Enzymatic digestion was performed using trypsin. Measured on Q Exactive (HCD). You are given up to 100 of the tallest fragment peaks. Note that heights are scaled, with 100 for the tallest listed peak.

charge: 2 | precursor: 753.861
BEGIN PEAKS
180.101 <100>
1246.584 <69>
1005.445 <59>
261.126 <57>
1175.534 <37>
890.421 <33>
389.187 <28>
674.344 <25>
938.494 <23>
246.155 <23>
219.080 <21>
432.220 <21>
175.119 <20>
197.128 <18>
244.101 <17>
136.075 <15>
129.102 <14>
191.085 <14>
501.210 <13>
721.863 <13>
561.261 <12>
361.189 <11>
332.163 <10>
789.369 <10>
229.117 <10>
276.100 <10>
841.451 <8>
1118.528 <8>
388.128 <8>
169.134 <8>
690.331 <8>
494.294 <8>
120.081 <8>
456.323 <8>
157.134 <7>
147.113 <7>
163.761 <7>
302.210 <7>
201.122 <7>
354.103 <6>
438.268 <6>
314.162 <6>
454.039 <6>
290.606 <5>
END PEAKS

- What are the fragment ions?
  1246.584 y12
1005.445 y9
261.126 b2
890.421 y8
389.187 b4
674.344 y6
246.155 y2
219.080 internal-M[+15.9949]A
432.220 y4
175.119 y1
197.128 b2-CH4SO
191.085 internal-M[+15.9949]A-CO
721.863 parent-CH4SO^2
561.261 y5
361.189 a4
332.163 b3
789.369 y7
229.117 internal-ID
276.100 internal-M[+15.9949]AG
1118.528 y10
201.122 internal-ID-CO
438.268 b5-CH4SO

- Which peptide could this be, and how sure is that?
    IM[+15.9949]AGIDTDIEGEAR - 99%

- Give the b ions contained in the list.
  b2, b3 and b4.

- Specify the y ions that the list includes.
  y1, y2, y4, y5, y6, y7, y8, y9, y10 and y12.

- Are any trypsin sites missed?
  Zero missed sites.